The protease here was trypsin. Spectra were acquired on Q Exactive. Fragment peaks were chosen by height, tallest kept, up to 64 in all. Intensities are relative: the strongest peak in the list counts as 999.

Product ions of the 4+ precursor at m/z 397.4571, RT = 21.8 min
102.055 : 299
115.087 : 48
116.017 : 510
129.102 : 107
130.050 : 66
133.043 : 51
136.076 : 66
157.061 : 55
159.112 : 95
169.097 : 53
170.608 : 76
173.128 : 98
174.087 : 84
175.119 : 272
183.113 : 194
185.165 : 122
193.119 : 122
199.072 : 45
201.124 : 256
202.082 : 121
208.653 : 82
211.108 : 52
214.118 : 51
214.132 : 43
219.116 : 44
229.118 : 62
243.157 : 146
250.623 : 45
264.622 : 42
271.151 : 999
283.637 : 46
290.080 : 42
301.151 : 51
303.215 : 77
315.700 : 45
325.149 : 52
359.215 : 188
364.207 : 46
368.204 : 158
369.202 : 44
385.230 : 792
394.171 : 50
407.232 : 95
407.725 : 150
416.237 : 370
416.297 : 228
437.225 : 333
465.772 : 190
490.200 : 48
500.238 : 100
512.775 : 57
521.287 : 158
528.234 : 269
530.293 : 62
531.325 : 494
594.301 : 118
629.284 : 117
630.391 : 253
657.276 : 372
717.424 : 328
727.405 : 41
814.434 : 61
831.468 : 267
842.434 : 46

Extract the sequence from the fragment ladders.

Precursor m/z = 397.4571, charge = 4+, neutral mass = 1585.799 Da.

The y ions, taken from the C-terminus, build up from water plus a proton (19.018):
y1 175.119: +156.101 = R
y2 303.215: +128.096 = K
y3 416.297: +113.082 = L/I
y4 531.325: +115.028 = D
y5 630.391: +99.066 = V
y6 717.424: +87.033 = S
y7 831.468: +114.044 = N
MH+ minus the last y ion: 755.34 = a gap (residues unknown)

b ladder as read from the N-terminus, with a proton (1.007) as the base:
b2 214.132: +213.125 = a gap (could be G + R, or N + V, in either order)
b3 271.151: +57.019 = G
b4 368.204: +97.053 = P
b5 528.234: +160.030 = C(+57.02)
b6 657.276: +129.042 = E

Joining the ladders at b 657.276 and y 831.468: 99.07 = V

From these steps alone: [213.125 Da]GPC[+57.0215]EVNSVDLKR. Each L may be isoleucine.

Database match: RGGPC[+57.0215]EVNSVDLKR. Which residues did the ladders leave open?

RG accounts for the 213.125 gap (calc. 213.123).
The whole peptide comes to 1585.799 Da, against 1585.799 measured.

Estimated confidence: 99%
What each peak is: 175.119 (y1 +R) | 303.215 (y2 +K) | 416.297 (y3 +L) | 208.653 (y3^2) | 531.325 (y4 +D) | 630.391 (y5 +V) | 315.700 (y5^2) | 717.424 (y6 +S) | 359.215 (y6^2) | 831.468 (y7 +N) | 416.237 (y7^2) | 465.772 (y8^2 +V) | 530.293 (y9^2 +E) | 214.132 (b2 +RG) | 271.151 (b3 +G) | 368.204 (b4 +P) | 528.234 (b5 +C[+57.0215]) | 264.622 (b5^2) | 657.276 (b6 +E) | 814.434 (y7-NH3) | 407.232 (y7-H2O^2) | 407.725 (y7-NH3^2) | 521.287 (y9-H2O^2) | 243.157 (a3) | 500.238 (a5) | 629.284 (a6) | 174.087 (internal NS-CO) | 201.124 (internal EV-CO) | 202.082 (internal NS) | 211.108 (internal EV-H2O) | 214.118 (internal VN) | 229.118 (internal EV) | 290.080 (internal C[+57.0215]E) | 301.151 (internal VNS) | 102.055 (immonium E) | 133.043 (immonium C(cam))